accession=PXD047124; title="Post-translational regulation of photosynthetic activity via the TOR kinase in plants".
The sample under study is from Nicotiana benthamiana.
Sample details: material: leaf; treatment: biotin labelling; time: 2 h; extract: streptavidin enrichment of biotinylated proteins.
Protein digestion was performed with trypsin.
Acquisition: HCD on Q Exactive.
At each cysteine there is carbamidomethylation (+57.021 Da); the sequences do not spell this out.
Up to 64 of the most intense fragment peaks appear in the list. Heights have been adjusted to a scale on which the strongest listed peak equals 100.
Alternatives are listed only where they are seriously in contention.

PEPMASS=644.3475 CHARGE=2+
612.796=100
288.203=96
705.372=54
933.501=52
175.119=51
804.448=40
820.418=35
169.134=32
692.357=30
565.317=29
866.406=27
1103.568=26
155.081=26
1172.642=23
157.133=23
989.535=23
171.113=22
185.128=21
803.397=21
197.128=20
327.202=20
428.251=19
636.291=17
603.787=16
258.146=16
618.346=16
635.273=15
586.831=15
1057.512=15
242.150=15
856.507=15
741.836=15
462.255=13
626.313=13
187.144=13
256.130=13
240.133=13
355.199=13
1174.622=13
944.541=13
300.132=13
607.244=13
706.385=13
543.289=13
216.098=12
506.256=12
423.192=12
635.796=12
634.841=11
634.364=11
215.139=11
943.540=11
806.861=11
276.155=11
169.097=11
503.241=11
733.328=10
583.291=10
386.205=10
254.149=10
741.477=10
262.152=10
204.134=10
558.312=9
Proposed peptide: IANGQVSGVSVEK
Posterior probability: 0.99
Molecular formula: C54H94N16O20; Matched intensity: 18%; Cleavages seen: 6 of 12; Order taken from the database: I1-A2, N3-Q5, G8-V9, S10-V11, E12-K13
Interpreted peaks:
- 276.155: y2
- 462.255: y4
- 618.346: y6
- 705.372: y7
- 804.448: y8
- 1103.568: y11
- 185.128: b2
- 258.146: y2-H2O
- 157.133: a2
- 300.132: internal NGQ